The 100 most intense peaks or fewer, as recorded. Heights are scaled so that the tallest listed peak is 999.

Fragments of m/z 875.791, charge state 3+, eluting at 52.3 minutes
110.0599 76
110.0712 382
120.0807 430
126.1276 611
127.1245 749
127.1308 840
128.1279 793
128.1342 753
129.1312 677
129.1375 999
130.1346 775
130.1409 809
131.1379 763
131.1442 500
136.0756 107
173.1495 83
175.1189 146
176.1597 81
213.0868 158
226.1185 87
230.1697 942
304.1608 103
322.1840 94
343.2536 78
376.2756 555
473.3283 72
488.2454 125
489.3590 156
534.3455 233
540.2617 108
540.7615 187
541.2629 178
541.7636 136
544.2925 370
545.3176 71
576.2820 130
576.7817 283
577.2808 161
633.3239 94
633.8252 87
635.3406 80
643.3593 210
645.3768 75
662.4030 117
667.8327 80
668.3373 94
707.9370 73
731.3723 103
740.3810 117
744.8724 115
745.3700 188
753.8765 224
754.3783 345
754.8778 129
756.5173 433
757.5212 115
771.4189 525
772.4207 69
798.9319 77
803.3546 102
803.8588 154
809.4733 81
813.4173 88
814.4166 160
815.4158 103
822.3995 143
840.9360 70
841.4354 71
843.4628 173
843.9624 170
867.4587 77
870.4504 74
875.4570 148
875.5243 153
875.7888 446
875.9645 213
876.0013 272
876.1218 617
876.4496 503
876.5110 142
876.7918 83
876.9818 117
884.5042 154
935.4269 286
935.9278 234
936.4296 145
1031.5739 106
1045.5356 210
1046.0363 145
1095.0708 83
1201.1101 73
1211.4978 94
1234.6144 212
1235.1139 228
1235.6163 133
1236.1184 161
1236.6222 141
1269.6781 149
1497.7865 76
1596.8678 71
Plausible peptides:
1. (tmt)-GFSWDNC(cam)DEGK(tmt)DPAVIK(tmt) (prob. 99%)
Chemical formula: C108[13C]12H184N25[15N]3O35S; Intensity explained: 57%; Precursor neutral mass: 2624.351 Da; Specificity: one end was not made by the enzyme
Interpreted peaks: [(376.2756, "y1"), (489.3590, "y2"), (756.5173, "y5"), (707.9370, "y9++"), (731.3723, "y15+++"), (822.3995, "b5"), (1211.4978, "b8"), (935.4269, "b12++"), (875.7888, "precursor+++"), (120.0807, "Imm-F"), (230.1697, "whole tag"), (126.1276, "reporter ion"), (127.1245, "reporter ion"), (127.1308, "reporter ion"), (128.1279, "reporter ion"), (128.1342, "reporter ion"), (129.1312, "reporter ion"), (129.1375, "reporter ion"), (130.1346, "reporter ion"), (130.1409, "reporter ion"), (131.1379, "reporter ion"), (131.1442, "reporter ion"), (757.5212, "y5 isotope"), (876.1218, "precursor+++ isotope"), (876.4496, "precursor+++ 2nd isotope"), (876.7918, "precursor+++ 3rd isotope"), (935.9278, "b12++ isotope"), (936.4296, "b12++ 2nd isotope")]

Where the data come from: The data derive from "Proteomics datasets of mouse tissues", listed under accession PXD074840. The specimen is from Mus musculus. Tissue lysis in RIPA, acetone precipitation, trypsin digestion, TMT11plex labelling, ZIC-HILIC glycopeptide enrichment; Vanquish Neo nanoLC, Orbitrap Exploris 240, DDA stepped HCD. Sample details: strain: C57BL/6N; sex: male and female mixed in TMT set. Digestion was done with trypsin. Acquisition: HCD on Orbitrap Exploris 240.